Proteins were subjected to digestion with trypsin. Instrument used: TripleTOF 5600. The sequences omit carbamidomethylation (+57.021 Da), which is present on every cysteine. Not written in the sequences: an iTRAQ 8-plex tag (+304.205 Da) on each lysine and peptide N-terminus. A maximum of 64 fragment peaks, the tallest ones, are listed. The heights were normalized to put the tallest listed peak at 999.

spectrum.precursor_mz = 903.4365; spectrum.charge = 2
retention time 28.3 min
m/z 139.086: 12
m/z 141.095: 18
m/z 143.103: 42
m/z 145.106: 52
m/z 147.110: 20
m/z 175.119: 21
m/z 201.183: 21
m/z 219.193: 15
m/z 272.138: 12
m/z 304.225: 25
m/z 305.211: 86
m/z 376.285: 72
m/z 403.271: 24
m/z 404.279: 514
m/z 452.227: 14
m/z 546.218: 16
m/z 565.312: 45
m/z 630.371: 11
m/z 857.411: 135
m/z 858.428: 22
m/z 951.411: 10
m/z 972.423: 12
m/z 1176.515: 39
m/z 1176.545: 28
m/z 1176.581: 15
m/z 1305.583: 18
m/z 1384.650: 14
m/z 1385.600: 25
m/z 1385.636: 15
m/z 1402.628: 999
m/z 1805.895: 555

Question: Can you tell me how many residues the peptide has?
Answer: 12 residues in total.

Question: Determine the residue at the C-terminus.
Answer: It is arginine (R).

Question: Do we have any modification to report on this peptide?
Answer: No.

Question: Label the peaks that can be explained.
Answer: 175.119 [y1 +R] | 452.227 [y3 +YN] | 565.312 [y4 +L] | 857.411 [y6 +YE] | 972.423 [y7 +D] | 1176.545 [y9 +GF] | 1305.583 [y10 +E] | 1402.628 [y11 +P] | 404.279 [b1 +V] | 630.371 [b3 +PE] | 272.138 [y2-NH3] | 1384.650 [y11-H2O] | 1385.600 [y11-NH3] | 376.285 [a1] | 1805.895 [parent] | 546.218 [internal PEGFD] | 305.211 [cleaved tag] | 858.428 [y6 M+1] | 1385.636 [y11-H2O M+1]

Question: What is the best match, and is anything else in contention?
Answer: VPEGFDYELYNR, 99%

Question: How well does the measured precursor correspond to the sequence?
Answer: Theoretical m/z = 903.4542, thus error = -19.6 ppm.

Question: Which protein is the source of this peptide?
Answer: UDP-arabinopyranose mutase (Ahy_A05g024137, A0A445D5H5), residues 59 to 70.